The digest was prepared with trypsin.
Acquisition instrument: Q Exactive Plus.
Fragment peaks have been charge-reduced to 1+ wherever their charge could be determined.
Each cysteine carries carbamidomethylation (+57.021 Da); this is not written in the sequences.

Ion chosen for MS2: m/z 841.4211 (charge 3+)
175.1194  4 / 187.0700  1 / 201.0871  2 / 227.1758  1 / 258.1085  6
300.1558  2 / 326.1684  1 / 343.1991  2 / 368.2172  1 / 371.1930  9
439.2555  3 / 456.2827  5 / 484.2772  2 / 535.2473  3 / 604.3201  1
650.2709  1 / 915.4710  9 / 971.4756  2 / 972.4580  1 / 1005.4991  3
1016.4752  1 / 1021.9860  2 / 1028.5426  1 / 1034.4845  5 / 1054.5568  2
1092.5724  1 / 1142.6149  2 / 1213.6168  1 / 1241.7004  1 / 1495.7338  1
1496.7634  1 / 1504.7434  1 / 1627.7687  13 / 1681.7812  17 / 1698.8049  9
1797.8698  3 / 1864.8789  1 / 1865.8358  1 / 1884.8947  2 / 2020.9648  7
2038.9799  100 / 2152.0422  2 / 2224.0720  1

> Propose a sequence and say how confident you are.
1. LGEALPGSVAPGNPLDLRDDASSDR | 0.99

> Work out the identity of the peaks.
{"y20": 2038.9799, "y16-NH3": 1681.7812, "y15": 1627.7687, "b4": 371.1930, "y16": 1698.8049, "y20-H2O": 2020.9648, "GEA internal": 258.1085, "y9": 1034.4845, "a5": 456.2827, "y1": 175.1194, "y17": 1797.8698, "PLDL internal": 439.2555, "y5": 535.2473, "b5": 484.2772, "a4": 343.1991, "b3": 300.1558, "y19++": 971.4756, "y18": 1884.8947, "EA internal": 201.0871, "PLD internal": 326.1684, "y6": 650.2709, "y9-H2O": 1016.4752, "GE internal": 187.0700}